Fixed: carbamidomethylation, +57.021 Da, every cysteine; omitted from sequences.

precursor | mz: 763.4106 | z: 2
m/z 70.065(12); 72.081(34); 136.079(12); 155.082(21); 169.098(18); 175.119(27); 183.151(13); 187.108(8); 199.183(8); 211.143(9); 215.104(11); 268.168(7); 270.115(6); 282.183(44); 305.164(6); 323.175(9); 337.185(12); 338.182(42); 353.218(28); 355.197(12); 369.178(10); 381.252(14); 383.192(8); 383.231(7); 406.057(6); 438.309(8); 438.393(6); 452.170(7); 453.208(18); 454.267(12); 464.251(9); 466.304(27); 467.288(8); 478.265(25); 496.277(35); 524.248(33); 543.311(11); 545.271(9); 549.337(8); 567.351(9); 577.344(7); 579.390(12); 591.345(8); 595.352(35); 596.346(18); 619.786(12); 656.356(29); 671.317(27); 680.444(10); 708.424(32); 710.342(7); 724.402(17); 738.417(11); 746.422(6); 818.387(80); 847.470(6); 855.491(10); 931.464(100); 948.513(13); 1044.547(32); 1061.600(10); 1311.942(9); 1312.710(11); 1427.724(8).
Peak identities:
y1 +R 175.119
y2 +Y 338.182
y3 +D 453.208
y4 +A 524.248
y5 +F 671.317
y6 +F 818.387
y7 +I 931.464
y8 +L 1044.547
y11²⁺ +GPI 656.356
b2 +VD 215.104
b4 +GP 369.178
b6 +IL 595.352
b7 +I 708.424
b8 +F 855.491
b5-H2O 464.251
b6-H2O 577.344
a2 187.108
a6 567.351
GP internal 155.082
PI-CO internal 183.151
PI internal 211.143
GPI internal 268.168
GPIL internal 381.252
DGPI internal 383.192
P immonium 70.065
V immonium 72.081
ID: VDGPILIFFADYR - 90%
PTMs: none
Error: +5.9 ppm
Bonds covered: 10 of 12
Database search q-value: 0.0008
Residues the ladder does not order: V1-D2, G3-P4

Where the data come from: Protein digestion was performed with trypsin. The spectra were recorded with CID fragmentation.